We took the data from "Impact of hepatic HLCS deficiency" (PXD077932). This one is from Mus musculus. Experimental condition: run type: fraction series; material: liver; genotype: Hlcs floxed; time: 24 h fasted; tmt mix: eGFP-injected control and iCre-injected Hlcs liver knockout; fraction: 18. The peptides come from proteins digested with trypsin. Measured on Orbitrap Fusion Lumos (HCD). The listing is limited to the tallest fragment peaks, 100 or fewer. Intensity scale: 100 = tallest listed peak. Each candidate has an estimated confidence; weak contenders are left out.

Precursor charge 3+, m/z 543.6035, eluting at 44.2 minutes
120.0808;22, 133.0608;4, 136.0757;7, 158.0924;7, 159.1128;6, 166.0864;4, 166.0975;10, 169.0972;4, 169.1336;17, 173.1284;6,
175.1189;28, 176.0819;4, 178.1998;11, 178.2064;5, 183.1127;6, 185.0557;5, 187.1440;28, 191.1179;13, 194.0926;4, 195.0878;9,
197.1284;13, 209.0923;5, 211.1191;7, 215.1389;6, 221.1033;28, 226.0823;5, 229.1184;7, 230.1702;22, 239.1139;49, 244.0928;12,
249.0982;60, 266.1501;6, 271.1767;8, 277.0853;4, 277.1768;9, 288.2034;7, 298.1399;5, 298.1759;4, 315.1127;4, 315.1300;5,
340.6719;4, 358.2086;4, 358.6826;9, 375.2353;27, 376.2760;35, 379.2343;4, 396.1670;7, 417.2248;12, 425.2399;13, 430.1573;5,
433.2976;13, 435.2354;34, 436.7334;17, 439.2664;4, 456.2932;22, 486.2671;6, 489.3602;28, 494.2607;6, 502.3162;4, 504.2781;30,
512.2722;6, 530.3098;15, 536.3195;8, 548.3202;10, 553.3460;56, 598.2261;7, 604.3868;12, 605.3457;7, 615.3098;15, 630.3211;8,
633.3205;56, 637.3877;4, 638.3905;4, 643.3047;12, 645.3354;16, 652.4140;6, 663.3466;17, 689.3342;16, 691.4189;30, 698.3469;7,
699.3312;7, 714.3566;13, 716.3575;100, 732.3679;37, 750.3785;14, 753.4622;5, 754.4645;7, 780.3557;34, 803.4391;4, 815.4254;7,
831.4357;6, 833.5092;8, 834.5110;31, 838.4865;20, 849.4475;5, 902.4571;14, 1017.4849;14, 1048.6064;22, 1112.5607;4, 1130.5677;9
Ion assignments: 175.1189 y1+, 288.2034 y2+, 375.2353 y3+, 504.2781 y4+, 633.3205 y5+, 780.3557 y6+, 239.1139 b2+, 435.2354 b4+, 548.3202 b5+, 663.3466 b6+, 750.3785 b7+, 849.4475 b8+, 158.0924 y1-NH3+, 271.1767 y2-NH3+, 358.2086 y3-NH3+, 486.2671 y4-H2O+, 615.3098 y5-H2O+, 716.3575 y6-CH4SO+, 815.4254 y7-CH4SO+, 902.4571 y8-CH4SO+, 1017.4849 y9-CH4SO+, 1130.5677 y10-CH4SO+, 221.1033 b2-H2O+, 417.2248 b4-H2O+, 530.3098 b5-H2O+, 645.3354 b6-H2O+, 732.3679 b7-H2O+, 831.4357 b8-H2O+, 211.1191 a2+, 298.1759 internal TPV, 425.2399 internal PVLD, 512.2722 internal PVLDS
Suggested sequence: HTPVLDSVM(+15.99)EESLR (firm, 99%)
PTMs: oxidation on M9
Precursor error: +0.7 ppm
Cleavages seen: 11 of 13
Protein: 7-alpha-hydroxycholest-4-en-3-one 12-alpha-hydroxylase (Cyp8b1, O88962)
Position in protein: 335-348
Protein's organism: Mus musculus
Observed mass: 1627.789 Da
Order taken from the database: H1-T2, P3-V4